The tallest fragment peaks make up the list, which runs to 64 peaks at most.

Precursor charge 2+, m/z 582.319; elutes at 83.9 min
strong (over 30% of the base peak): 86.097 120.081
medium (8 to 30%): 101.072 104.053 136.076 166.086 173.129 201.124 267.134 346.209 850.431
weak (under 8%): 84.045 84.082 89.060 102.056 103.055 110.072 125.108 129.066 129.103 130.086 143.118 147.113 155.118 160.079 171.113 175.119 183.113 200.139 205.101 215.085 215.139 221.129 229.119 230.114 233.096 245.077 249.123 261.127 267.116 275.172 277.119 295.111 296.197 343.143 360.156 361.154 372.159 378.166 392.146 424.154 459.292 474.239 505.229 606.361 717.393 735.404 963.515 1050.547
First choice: LSLDEFIAGAK
Conf.: near certain, 99%
Mods: none
Formula: C53H86N12O17
Matched intensity: 71%
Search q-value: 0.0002
Neutral mass: 1162.623 Da
Ions assigned: y(1) 147.113, y(3) 275.172, y(4) 346.209, y(5) 459.292, y(6) 606.361, y(7) 735.404, y(8) 850.431, y(9) 963.515, y(10) 1050.547, b(2) 201.124, y(1)-H2O 129.103, y(1)-NH3 130.086, y(2)-H2O 200.139, y(7)-H2O 717.393, b(2)-H2O 183.113, b(3)-H2O 296.197, a(2) 173.129, int(AG-CO) 101.072, int(AG) 129.066, int(LD) 229.119, int(DE) 245.077, int(EF-CO) 249.123, int(EF) 277.119, int(DEF) 392.146, int(LDEF) 505.229, E-H2O immonium 84.045, K-NH3 immonium 84.082, L/I immonium 86.097, E immonium 102.056, F immonium 120.081

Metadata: The proteins underwent trypsin digestion. Spectra from Q Exactive.